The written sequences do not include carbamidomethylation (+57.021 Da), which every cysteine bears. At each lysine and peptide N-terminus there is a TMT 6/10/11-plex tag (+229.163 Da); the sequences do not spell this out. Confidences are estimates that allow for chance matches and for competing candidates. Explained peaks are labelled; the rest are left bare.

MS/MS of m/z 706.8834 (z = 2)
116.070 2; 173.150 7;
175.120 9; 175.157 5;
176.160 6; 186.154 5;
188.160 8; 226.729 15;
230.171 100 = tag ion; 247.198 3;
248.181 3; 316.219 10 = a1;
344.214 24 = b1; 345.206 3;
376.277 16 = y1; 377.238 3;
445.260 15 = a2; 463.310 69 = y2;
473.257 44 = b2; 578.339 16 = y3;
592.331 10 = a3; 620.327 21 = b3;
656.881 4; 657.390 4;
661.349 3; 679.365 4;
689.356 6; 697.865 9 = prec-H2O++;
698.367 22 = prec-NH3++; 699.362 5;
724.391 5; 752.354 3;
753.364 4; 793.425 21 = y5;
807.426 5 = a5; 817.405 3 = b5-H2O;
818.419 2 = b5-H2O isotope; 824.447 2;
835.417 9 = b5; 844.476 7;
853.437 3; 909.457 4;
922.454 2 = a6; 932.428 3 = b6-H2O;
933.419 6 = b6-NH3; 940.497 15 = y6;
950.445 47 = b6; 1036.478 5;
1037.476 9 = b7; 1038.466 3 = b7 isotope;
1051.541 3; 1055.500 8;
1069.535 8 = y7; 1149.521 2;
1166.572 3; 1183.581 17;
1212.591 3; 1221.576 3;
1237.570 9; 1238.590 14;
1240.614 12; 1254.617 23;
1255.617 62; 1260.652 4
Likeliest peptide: NEFSQDSK
Estimated confidence: 0.99
Next best: none close
Modifications: only the fixed ones | Explained intensity: 63% | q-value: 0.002 | Neutral mass: 1411.752 Da | Order taken from the database: S4-Q5

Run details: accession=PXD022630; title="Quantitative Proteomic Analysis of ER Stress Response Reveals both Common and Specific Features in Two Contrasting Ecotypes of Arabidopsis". Sample origin: Arabidopsis thaliana. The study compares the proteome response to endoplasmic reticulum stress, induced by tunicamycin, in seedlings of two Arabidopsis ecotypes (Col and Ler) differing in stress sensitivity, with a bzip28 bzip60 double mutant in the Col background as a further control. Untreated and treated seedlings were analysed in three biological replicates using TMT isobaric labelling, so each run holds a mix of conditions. Sample conditions: material: whole seedlings. The proteins were cleaved with trypsin. Instrument: Q Exactive; fragmentation: HCD.